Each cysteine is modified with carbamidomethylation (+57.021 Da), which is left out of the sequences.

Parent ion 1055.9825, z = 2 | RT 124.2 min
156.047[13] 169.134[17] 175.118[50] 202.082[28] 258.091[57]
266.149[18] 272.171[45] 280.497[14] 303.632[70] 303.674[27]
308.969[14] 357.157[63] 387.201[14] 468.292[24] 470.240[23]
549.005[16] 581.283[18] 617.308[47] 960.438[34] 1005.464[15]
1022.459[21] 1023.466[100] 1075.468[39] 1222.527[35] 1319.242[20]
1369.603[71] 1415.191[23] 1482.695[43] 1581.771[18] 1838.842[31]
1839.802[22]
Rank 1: unassigned

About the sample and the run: The study covers Caenorhabditis elegans and Homo sapiens. Proteins were cut into peptides with trypsin. Spectra were acquired by HCD fragmentation; the instrument was Q Exactive HF.